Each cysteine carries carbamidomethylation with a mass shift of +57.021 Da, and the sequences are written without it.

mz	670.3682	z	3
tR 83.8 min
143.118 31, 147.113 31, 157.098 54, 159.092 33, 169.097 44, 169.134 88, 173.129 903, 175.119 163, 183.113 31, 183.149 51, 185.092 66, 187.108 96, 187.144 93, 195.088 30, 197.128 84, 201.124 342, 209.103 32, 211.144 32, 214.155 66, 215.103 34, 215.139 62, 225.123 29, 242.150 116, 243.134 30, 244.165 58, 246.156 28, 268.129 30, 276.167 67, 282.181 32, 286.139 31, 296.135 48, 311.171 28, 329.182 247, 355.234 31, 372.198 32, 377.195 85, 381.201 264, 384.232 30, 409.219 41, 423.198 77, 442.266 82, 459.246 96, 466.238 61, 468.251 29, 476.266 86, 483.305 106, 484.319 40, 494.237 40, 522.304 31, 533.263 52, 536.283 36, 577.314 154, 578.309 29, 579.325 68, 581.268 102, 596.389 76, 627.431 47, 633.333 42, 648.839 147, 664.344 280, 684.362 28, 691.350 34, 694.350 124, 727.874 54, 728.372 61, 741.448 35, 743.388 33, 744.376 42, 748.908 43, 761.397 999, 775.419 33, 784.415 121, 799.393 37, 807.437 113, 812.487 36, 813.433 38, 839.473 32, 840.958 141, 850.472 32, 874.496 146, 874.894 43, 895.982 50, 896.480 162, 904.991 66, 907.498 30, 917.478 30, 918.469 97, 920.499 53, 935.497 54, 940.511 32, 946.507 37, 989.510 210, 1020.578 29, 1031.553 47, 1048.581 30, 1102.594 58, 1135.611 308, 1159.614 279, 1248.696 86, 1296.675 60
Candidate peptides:
  SLQLLSAHGIDIPSTVMAR (prob. 99%)
Chemical formula: C87H149N25O27S | Share of listed intensity explained: 70% | Cleavages seen: 17 of 18 | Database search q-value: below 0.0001 | Taxon: Myxococcus xanthus | Neutral mass: 2008.083 Da | Residues whose order the peaks leave open: S1-L2
What each peak is: 157.10 int PS-28; 173.13 a2; 175.12 y1; 183.11 b2-18; 183.15 int IP-28; 185.09 int PS; 195.09 int HG; 201.12 b2; 209.10 int AH; 211.14 int IP; 214.16 int LQ-28; 242.15 int LQ; 246.16 y2; 286.14 int GID; 296.14 int SAH; 311.17 b3-18; 329.18 b3; 355.23 int LQL; 372.20 y7-18^2; 377.20 y3; 381.20 y7^2; 409.22 int LSAH; 423.20 int HGID; 442.27 b4; 476.27 y4; 577.31 y5; 648.84 y12^2; 664.34 y6; 684.36 y13^2; 727.87 y14^2; 728.37 y14^2 iso1; 743.39 y7-18; 744.38 y7-17; 761.40 y7; 775.42 y15-18^2; 784.42 y15^2; 840.96 y16^2; 850.47 b8; 895.98 y17-18^2; 896.48 y17-17^2; 904.99 y17^2; 907.50 b9; 989.51 y9; 1020.58 b10; 1102.59 y10; 1135.61 b11; 1159.61 y11; 1248.70 b12; 1296.68 y12

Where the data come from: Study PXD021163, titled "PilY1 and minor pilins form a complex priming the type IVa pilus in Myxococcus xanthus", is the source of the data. In terms of species, the sample is from Myxococcus xanthus DK 1622. Digested with trypsin. MS used: Q Exactive.